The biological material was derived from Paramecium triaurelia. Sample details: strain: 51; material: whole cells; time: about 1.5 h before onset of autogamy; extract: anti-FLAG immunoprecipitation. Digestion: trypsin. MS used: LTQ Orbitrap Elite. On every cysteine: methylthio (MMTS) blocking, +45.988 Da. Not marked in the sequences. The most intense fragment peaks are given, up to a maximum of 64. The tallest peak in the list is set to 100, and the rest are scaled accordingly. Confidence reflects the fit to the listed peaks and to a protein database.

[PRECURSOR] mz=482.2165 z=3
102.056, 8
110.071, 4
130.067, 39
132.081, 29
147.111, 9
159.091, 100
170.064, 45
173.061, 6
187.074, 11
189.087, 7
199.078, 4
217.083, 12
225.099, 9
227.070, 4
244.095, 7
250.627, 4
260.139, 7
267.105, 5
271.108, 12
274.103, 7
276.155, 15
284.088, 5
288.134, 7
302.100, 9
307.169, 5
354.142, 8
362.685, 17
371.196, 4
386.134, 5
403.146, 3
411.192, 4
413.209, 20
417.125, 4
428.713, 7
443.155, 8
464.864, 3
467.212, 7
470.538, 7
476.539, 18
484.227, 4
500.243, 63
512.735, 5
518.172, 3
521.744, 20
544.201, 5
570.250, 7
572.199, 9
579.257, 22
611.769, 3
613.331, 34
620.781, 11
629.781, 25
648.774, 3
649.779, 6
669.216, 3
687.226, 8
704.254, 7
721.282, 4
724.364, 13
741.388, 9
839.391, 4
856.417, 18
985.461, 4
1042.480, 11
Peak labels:
* 102.056 = imm(E)
* 110.071 = imm(H)
* 130.067 = y2-17^2
* 147.111 = y1
* 159.091 = imm(W)
* 189.087 = internal TD-28
* 217.083 = internal TD
* 225.099 = internal SH
* 244.095 = internal DQ
* 250.627 = y4^2
* 260.139 = a2
* 274.103 = internal TDG
* 276.155 = y2
* 284.088 = internal DGE-18
* 288.134 = b2
* 302.100 = internal DGE
* 307.169 = y5^2
* 354.142 = internal SHE
* 362.685 = y6-17^2
* 371.196 = y6^2
* 403.146 = internal TDGE
* 417.125 = internal DGED
* 428.713 = y7^2
* 476.539 = p-17^3
* 484.227 = y8-18^2
* 500.243 = y4
* 512.735 = y9-18^2
* 521.744 = y9^2
* 570.250 = y10-18^2
* 579.257 = y10^2
* 613.331 = y5
* 620.781 = y11-18^2
* 629.781 = y11^2
* 704.254 = b6
* 724.364 = y6-17
* 741.388 = y6
* 839.391 = y7-17
* 856.417 = y7
* 985.461 = y8
* 1042.480 = y9
Call: WTDGEDQLSHEK [secure]
Modifications: none
Calculated mass: 1443.6266 Da
Mass error: +0.7 ppm
Intensity explained: 73%
Backbone bonds with an ion: 10 of 11
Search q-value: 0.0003
Source protein: Uncharacterized protein (POCTA_138.1.T0090058, A0A8S1SCR8)
Location: 3191-3202
Order taken from the database: S9-H10